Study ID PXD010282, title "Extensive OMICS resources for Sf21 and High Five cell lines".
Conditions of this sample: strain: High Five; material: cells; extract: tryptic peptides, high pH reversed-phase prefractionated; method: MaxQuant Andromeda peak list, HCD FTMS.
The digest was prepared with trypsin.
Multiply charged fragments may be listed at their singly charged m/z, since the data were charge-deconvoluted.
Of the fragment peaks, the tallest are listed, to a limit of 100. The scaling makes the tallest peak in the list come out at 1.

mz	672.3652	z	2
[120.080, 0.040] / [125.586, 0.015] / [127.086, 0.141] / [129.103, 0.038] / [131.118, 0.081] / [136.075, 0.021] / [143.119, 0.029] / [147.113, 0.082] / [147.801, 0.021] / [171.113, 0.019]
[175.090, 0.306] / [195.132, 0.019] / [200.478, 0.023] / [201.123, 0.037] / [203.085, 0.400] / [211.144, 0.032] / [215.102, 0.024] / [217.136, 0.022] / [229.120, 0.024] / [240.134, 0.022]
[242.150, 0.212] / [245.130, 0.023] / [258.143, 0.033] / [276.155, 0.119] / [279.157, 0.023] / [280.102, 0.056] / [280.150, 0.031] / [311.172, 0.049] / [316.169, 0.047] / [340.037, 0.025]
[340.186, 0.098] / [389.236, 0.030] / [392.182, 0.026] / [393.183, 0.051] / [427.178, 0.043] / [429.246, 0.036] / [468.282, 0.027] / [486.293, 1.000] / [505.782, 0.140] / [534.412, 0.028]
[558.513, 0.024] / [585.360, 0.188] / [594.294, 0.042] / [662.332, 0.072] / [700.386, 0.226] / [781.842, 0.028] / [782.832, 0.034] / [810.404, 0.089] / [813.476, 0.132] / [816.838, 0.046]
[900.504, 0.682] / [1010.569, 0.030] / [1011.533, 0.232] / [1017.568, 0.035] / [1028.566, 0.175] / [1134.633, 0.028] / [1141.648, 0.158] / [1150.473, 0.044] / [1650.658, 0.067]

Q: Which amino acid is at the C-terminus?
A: K = lysine.

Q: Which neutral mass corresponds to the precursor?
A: Multiplying (m/z − 1.00728) by 2 gives a neutral mass of 1342.716 Da.

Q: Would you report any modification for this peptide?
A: None to report.

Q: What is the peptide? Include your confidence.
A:
1) AMLQSIDVPLEK, high

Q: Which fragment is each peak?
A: 129.103 [y1-H2O], 147.113 [y1], 175.090 [a2], 201.123 [internal SI], 203.085 [b2], 211.144 [internal PL], 215.102 [internal DV], 217.136 [internal ML-CO], 229.120 [internal ID], 242.150 [internal LQ], 245.130 [internal ML], 258.143 [y2-H2O], 276.155 [y2], 316.169 [b3], 340.186 [internal PLE], 389.236 [y3], 468.282 [y4-H2O], 486.293 [y4], 505.782 [y9-H2O(2+)], 585.360 [y5], 700.386 [y6], 813.476 [y7], 900.504 [y8], 1011.533 [y9-NH3], 1028.566 [y9], 1141.648 [y10]

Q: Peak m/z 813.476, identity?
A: The peak at m/z 813.476 belongs to y7, i.e. the last 7 residues (IDVPLEK), charge 1+.